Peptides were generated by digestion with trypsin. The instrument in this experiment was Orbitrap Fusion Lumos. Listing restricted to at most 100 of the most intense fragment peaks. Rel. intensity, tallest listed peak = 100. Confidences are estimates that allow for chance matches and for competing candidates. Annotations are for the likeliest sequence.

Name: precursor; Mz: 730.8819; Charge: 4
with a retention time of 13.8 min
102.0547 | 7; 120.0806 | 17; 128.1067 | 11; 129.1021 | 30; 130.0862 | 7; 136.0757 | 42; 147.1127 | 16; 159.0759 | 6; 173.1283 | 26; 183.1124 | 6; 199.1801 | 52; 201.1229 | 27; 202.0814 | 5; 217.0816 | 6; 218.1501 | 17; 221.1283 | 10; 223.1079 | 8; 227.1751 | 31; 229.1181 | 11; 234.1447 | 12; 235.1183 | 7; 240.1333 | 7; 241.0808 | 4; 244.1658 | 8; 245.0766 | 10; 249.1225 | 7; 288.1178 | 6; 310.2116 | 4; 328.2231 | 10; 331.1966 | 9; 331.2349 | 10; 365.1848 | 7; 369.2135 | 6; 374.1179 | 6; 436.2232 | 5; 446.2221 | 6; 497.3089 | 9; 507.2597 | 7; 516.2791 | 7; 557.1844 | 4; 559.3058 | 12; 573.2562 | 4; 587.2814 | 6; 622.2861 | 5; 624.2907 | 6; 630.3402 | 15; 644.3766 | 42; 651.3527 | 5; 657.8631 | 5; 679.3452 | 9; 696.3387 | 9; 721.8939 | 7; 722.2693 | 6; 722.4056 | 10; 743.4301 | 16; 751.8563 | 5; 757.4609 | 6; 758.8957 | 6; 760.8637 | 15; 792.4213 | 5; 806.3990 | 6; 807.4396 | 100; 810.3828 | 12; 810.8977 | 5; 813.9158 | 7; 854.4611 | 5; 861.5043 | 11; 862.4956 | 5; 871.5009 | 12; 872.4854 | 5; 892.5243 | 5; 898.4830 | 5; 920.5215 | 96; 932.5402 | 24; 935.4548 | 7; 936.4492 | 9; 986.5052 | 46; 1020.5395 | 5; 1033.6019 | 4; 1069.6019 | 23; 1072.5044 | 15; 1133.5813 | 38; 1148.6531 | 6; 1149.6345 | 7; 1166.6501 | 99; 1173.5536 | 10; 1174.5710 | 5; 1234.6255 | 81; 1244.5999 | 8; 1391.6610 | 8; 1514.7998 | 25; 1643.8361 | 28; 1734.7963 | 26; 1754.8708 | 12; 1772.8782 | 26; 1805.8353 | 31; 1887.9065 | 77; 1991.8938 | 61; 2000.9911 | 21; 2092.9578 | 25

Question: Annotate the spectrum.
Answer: 147.11 = y1 +K, 218.15 = y2 +A, 331.23 = y3 +L, 861.50 = y8, 932.54 = y9 +A, 1069.60 = y10 +H, 1166.65 = y11 +P, 1514.80 = y14 +SNF, 1643.84 = y15 +E, 1772.88 = y16 +E, 1887.91 = y17 +D, 2000.99 = y18 +L, 497.31 = b5, 644.38 = b6 +F, 807.44 = b7 +Y, 920.52 = b8 +L, 1033.60 = b9 +L, 1754.87 = b15, 129.10 = y1-H2O, 130.09 = y1-NH3, 201.12 = y2-NH3, 743.43 = y7-NH3, 1149.63 = y11-NH3, 813.92 = y15-NH3++, 935.45 = y17-H2O++, 630.34 = b11-H2O++, 892.52 = a8, 159.08 = internal TG, 199.18 = internal LL-CO, 202.08 = internal SN, 217.08 = internal ES, 227.18 = internal LL, 229.12 = internal LD, 235.12 = internal PH, 245.08 = internal DE, 310.21 = internal TLL-H2O, 328.22 = internal TLL, 369.21 = internal PTGL, 374.12 = internal DEE, 516.28 = internal PTGLF, 679.35 = internal PTGLFY, 102.05 = Imm-E, 120.08 = Imm-F, 136.08 = Imm-Y

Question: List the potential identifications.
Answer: KPTGLFYLLDEESNFPHATSQTLLAK
How sure: near certain, 99%

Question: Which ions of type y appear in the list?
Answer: y1, y2, y3, y8, y9, y10, y11, y14, y15, y16, y17 and y18.

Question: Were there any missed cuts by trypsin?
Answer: None present.

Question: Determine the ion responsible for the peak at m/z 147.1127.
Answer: The m/z 147.1127 peak is y1, meaning the last residue (K), charge 1+.